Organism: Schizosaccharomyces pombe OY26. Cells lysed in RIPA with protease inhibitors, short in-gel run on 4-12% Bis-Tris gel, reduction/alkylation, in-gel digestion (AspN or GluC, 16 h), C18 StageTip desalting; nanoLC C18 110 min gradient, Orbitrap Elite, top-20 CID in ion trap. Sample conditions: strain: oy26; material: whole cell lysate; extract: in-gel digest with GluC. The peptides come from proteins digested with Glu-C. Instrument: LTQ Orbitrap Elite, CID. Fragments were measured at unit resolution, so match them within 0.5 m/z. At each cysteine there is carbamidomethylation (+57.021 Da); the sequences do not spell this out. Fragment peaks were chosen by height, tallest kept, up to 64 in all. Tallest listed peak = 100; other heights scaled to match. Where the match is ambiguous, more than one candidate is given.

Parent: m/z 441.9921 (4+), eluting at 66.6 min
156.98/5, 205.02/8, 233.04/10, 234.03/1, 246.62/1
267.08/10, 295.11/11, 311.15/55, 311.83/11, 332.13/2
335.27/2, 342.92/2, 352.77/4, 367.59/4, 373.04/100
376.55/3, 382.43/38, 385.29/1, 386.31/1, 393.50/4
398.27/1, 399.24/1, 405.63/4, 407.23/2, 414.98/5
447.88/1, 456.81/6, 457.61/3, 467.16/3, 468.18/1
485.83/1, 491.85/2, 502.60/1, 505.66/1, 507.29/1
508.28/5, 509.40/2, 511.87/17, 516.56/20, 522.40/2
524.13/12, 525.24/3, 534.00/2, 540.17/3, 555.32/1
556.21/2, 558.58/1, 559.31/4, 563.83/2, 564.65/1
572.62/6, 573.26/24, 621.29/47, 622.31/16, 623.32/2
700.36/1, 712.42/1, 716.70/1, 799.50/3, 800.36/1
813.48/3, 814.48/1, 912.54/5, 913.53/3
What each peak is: {"y5²⁺": 311.15, "y5": 621.29, "b10³⁺": 382.43, "b10²⁺": 573.26, "b9²⁺": 516.56, "y13³⁺": 511.87, "y5 isotope": 622.31, "y4": 524.13, "b2": 233.04, "a2": 205.02, "y3": 467.16, "y4 isotope": 525.24, "y3 isotope": 468.18}
Peptide: TMVTKGKWVIPGYRE
Confidence: very strong
Alternative assignments: none
Precursor mass error: +0.0 ppm | Bond coverage: 5 of 14